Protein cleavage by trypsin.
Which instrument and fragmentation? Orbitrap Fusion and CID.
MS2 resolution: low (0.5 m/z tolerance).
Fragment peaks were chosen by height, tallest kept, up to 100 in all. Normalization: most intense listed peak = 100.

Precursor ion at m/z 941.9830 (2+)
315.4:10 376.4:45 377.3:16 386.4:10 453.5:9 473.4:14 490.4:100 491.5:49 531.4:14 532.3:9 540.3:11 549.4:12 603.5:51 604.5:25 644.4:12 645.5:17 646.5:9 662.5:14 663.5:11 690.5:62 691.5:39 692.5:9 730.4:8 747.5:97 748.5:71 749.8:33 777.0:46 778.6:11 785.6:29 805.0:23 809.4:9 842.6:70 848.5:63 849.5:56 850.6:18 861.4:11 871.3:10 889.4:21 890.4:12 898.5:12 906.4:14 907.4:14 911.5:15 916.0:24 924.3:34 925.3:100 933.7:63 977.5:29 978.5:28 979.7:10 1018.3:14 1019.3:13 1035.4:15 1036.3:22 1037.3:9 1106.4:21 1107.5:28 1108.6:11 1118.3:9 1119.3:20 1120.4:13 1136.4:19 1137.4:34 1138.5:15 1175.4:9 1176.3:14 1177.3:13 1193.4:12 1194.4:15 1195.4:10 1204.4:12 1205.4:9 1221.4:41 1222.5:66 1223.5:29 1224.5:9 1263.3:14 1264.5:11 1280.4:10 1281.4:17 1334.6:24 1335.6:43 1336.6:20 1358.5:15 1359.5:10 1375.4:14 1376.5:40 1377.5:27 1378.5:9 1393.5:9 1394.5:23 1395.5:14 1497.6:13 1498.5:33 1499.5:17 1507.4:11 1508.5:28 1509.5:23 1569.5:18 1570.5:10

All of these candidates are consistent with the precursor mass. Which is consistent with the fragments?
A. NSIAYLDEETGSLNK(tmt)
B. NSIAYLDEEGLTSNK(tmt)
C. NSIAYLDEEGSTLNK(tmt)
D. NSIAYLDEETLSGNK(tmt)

A

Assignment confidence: high
Ion assignments: 376.4: y1; 490.4: y2; 603.5: y3; 690.5: y4; 747.5: y5; 848.5: y6; 977.5: y7; 1221.4: y9; 1334.6: y10; 749.8: y11^2; 386.4: b4; 549.4: b5; 662.5: b6; 906.4: b8; 1035.4: b9; 1136.4: b10; 1193.4: b11; 1393.5: b13; 473.4: y2-NH3; 730.4: y5-NH3; 531.4: b5-H2O; 644.4: b6-H2O; 645.5: b6-NH3; 889.4: b8-NH3; 377.3: y1 M+1; 604.5: y3 M+1; 646.5: b6-NH3 M+1; 890.4: b8-NH3 M+1